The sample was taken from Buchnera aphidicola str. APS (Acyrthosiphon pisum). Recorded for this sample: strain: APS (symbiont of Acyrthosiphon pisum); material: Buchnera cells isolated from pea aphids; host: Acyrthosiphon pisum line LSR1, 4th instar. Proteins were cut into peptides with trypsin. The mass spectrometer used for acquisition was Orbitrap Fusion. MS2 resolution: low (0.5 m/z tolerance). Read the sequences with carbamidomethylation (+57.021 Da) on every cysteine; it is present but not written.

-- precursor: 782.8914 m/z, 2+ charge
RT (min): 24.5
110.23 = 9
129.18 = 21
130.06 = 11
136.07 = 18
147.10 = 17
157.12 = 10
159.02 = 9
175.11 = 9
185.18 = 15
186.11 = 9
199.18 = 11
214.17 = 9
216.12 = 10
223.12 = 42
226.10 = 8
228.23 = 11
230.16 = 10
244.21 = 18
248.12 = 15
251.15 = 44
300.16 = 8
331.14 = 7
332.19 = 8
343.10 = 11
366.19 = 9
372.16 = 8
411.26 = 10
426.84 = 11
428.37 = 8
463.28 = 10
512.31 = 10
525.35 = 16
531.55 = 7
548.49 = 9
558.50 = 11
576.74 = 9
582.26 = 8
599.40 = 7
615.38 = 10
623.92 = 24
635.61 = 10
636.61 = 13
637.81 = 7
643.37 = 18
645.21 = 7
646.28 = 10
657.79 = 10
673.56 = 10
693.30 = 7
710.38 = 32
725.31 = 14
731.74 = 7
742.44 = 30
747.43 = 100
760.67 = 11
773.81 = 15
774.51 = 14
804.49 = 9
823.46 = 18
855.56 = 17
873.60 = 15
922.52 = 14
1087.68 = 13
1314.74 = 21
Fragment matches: 129.18 = y1-H2O; 136.07 = imm(Y); 147.10 = y1; 223.12 = a2; 230.16 = y2-H2O; 248.12 = y2; 251.15 = b2; 366.19 = b3; 411.26 = y3; 428.37 = b7 2+; 463.28 = b4-NH3; 525.35 = y4; 615.38 = a5; 643.37 = b5; 657.79 = y11 2+; 693.30 = y6-NH3; 710.38 = y6; 725.31 = b6-NH3; 742.44 = b6; 773.81 = precursor-H2O 2+; 823.46 = y7; 855.56 = b7; 922.52 = y8; 1314.74 = y11
Best candidate: HLDNYVIGQNYTK
Confidence in the match: 99%
Theoretical neutral mass: 1563.7682 Da
Precursor mass error: +0.1 ppm
Explained intensity: 46%
Protein match: ATP-dependent Clp protease ATP-binding subunit ClpX (clpX, P57548)
Neutral mass: 1563.768 Da
Stretches of unproven order: H1-L2, N4-Y5, G8-Q9